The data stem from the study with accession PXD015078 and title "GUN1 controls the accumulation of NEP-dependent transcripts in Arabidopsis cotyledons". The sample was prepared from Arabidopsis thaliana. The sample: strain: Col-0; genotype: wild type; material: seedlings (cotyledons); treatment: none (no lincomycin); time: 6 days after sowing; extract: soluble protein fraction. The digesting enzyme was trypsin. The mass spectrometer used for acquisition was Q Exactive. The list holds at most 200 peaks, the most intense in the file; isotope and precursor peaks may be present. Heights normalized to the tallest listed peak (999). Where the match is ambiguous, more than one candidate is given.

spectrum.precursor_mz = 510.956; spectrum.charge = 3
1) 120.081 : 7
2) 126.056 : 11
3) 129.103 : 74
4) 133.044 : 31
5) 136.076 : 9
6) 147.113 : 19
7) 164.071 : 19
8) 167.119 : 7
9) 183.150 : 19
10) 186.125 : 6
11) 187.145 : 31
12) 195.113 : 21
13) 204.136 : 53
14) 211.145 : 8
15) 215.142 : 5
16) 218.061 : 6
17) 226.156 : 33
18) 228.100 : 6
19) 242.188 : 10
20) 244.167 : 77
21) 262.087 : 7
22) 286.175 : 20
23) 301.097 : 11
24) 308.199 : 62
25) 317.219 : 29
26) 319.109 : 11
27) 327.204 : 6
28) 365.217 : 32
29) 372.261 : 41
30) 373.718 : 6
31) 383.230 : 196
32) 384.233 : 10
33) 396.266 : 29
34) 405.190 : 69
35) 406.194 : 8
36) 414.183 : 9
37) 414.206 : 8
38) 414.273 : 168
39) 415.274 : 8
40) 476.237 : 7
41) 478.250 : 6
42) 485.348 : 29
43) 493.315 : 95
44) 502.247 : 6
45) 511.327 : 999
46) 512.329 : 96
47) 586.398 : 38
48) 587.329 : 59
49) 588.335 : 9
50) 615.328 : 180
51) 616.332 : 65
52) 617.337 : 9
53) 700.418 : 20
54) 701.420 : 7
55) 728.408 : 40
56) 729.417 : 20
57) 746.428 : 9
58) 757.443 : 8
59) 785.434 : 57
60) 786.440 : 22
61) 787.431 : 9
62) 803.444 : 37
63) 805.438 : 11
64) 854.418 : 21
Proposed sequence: (+27.99)-YGRPLLGC(+57.02)TIKPK, high
Modifications: formylation on the N-terminus and carbamidomethylation on C8; Molecular formula: C69H115N19O18S; Theoretical neutral mass: 1529.8388 Da; Intensity explained: 34%; Bonds covered: 10 of 12; Observed mass: 1529.846 Da; Residues the ladder does not order: Y1-R3
Fragment annotation: 147.113 [y1] | 244.167 [y2] | 372.261 [y3] | 485.348 [y4] | 586.398 [y5] | 746.428 [y6] | 373.718 [y6 2+] | 803.444 [y7] | 405.190 [b3] | 502.247 [b4] | 615.328 [b5] | 728.408 [b6] | 785.434 [b7] | 129.103 [y1-H2O] | 226.156 [y2-H2O] | 164.071 [a1] | 587.329 [a5] | 700.418 [a6] | 757.443 [a7] | 301.097 [int GC(+57.02)T-H2O] | 319.109 [int GC(+57.02)T] | 133.044 [C(cam) immonium] | 136.076 [Y immonium] | 406.194 [b3 isotope] | 588.335 [a5 isotope] | 616.332 [b5 isotope] | 617.337 [b5 2nd isotope] | 701.420 [a6 isotope] | 729.417 [b6 isotope] | 786.440 [b7 isotope]